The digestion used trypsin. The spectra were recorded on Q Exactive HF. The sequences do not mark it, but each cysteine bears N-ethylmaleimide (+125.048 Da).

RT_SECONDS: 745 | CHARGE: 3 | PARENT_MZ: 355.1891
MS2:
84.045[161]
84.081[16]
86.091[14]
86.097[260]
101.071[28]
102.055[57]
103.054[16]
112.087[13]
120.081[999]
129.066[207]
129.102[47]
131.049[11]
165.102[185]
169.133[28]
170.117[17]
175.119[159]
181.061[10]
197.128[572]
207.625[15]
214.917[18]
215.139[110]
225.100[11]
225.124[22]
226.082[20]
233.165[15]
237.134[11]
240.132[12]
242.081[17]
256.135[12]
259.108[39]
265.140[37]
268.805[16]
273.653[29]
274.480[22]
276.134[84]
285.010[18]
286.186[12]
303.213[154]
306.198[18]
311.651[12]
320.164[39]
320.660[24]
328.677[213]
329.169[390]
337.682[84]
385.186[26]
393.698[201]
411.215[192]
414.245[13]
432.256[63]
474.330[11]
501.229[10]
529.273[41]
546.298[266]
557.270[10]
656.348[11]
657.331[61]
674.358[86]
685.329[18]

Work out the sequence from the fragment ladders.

The 3+ precursor ion, m/z 355.1891, has neutral mass 1062.545 Da.

Start at 19.018 (water plus a proton) and follow the y series from the C-terminus:
y1 175.119: +156.101 = R
y2 303.213: +128.094 = K
y3 432.256: +129.043 = E
y4 546.298: +114.042 = N
y5 674.358: +128.060 = Q
From the last y ion to the intact peptide (MH+): 389.19 = an open gap

Putting the steps together: (389.19 Da)QNEKR. This is not a full sequence.

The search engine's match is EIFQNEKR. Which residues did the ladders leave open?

389.19 Da is EIF, whose residues add up to 389.195.
The peptide's calculated mass is 1062.546 Da.

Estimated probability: 0.99
Ions assigned: {"120.081": "imm. F", "329.169": "y5-NH3++", "546.298": "y4", "86.097": "imm. L/I", "328.677": "y5-H2O++", "411.215": "y6++", "84.045": "imm. E-H2O", "175.119": "y1", "303.213": "y2", "215.139": "a2", "674.358": "y5", "337.682": "y5++", "276.134": "int. FQ", "432.256": "y3", "657.331": "y5-NH3", "102.055": "a1", "529.273": "y4-NH3", "265.140": "y4-NH3++", "273.653": "y4++", "101.071": "imm. Q", "274.480": "y6+++", "225.124": "b2-H2O", "84.081": "imm. K-NH3", "207.625": "y3-H2O++", "414.245": "y3-H2O", "112.087": "imm. R-NH3", "286.186": "y2-NH3", "656.348": "y5-H2O", "501.229": "b4-NH3"}